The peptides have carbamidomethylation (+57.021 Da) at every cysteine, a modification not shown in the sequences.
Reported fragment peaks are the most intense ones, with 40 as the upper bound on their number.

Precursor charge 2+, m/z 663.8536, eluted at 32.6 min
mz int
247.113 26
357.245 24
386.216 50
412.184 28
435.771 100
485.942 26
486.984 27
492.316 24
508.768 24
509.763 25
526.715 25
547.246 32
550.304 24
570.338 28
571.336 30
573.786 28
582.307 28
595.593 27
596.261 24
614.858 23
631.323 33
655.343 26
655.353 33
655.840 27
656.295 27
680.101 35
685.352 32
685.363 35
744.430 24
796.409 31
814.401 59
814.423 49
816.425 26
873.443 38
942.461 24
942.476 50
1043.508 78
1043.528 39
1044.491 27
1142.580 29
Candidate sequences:
  ALVTQEDLAPNR - 0.99
PTMs: none
Formula: C56H95N17O20
Theoretical neutral mass: 1325.6939 Da
Explained intensity: 29%
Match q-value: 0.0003
From protein: DNA-directed RNA polymerase subunit beta (NEF87_002137, A0ABY6HSL7)
Species: Candidatus Lokiarchaeum
Precursor neutral mass: 1325.693 Da
Order not fixed by the main ion series: A1-L2, L8-A9, P10-R12
Peak identities: 386.216 [y3]; 570.338 [y5]; 655.343 [prec-NH3²⁺]; 655.840 [prec-NH3²⁺ iso1]; 685.363 [y6]; 796.409 [y7-H2O]; 814.401 [y7]; 942.461 [y8]; 1043.508 [y9]; 1142.580 [y10]

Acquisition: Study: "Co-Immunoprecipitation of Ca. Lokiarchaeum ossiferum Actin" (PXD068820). Sample source (organism): Candidatus Lokiarchaeum ossiferum. Recorded for this sample: material: formaldehyde-crosslinked cell lysate; treatment: anti-Lokiactin antibody pull-down; extract: immunoprecipitation, on-bead digest. Proteolysis: trypsin. The instrument used was timsTOF HT.